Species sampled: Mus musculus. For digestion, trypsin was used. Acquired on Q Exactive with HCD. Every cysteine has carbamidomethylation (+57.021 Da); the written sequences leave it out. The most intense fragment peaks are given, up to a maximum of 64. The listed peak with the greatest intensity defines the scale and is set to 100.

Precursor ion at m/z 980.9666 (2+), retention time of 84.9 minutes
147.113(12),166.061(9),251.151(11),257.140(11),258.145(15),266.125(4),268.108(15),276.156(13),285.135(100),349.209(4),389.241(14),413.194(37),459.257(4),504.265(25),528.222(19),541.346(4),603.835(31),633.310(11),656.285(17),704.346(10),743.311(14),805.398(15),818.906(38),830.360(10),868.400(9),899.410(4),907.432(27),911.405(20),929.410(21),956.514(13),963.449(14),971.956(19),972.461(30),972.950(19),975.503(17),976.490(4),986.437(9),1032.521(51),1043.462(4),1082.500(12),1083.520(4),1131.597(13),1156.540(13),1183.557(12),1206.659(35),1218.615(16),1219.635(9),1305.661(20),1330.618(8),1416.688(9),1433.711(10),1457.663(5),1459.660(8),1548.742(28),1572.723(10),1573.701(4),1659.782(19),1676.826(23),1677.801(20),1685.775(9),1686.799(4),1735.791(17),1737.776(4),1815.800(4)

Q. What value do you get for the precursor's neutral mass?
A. From (m/z − 1.00728) × 2 we get 1959.919 Da.

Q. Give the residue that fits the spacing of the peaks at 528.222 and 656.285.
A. The gap amounts to 128.063; the matching residue is glutamine (Q) at residue mass 128.059.

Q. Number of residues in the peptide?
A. Residue count: 18.

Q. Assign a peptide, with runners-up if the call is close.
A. FHQDQSSVGGLTAEDIEK
Est. probability: 0.99

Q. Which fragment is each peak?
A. {"y1": 147.113, "y2": 276.156, "y3": 389.241, "y4": 504.265, "y5": 633.310, "y6": 704.346, "y7": 805.398, "y9": 975.503, "y10": 1032.521, "y11": 1131.597, "y12": 1218.615, "y13": 1305.661, "y14": 1433.711, "y15": 1548.742, "y16": 1676.826, "y17 2+": 907.432, "b2": 285.135, "b3": 413.194, "b4": 528.222, "b5": 656.285, "b6": 743.311, "b8": 929.410, "b9": 986.437, "b10": 1043.462, "b11": 1156.540, "b14": 1457.663, "b16": 1685.775, "y2-H2O": 258.145, "y14-NH3": 1416.688, "y16-NH3": 1659.782, "b8-H2O": 911.405, "b17-NH3 2+": 899.410, "a2": 257.140, "precursor-H2O 2+": 971.956, "precursor-NH3 2+": 972.461, "internal-HQ": 266.125}

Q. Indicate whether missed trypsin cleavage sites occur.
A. None present.

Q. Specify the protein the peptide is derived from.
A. Atypical kinase COQ8A, mitochondrial (Coq8a, Q60936), residues 160 to 177.

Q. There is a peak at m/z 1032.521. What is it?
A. The ion y10 accounts for m/z 1032.521: the last 10 residues (GGLTAEDIEK), charge 1+.

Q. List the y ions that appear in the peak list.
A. y1, y2, y3, y4, y5, y6, y7, y9, y10, y11, y12, y13, y14, y15, y16 and y17.